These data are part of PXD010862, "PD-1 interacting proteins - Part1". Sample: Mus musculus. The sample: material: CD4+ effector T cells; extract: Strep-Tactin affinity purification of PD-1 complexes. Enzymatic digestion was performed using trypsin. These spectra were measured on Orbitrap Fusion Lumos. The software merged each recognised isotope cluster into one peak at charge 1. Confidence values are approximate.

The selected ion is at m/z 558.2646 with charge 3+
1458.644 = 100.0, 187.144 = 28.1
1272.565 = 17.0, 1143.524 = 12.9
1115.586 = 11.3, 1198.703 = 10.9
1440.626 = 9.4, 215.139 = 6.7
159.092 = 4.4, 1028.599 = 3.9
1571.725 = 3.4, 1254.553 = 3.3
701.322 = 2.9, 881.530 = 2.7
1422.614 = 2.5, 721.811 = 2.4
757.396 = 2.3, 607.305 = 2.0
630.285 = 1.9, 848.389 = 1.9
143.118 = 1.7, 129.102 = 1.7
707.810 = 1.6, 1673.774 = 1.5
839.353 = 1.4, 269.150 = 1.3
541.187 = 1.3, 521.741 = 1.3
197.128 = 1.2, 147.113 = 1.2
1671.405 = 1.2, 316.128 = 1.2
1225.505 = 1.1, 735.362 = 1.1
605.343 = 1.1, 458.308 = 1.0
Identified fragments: 129.102 -> y1-H2O | 147.113 -> y1 | 159.092 -> W immonium | 187.144 -> a2 | 197.128 -> b2-H2O | 215.139 -> b2 | 316.128 -> internal WE | 521.741 -> y10(2+) | 607.305 -> y6 | 735.362 -> y7 | 839.353 -> b7 | 1143.524 -> y11 | 1254.553 -> y12-H2O | 1272.565 -> y12 | 1422.614 -> b13-NH3 | 1440.626 -> y13-H2O | 1458.644 -> y13 | 1571.725 -> y14
Top hit: TLWETGEVQSQSASK + a sodium ion in place of a proton (+21.982 Da) (site open)
How sure: 90%
Neutral mass: 1671.772 Da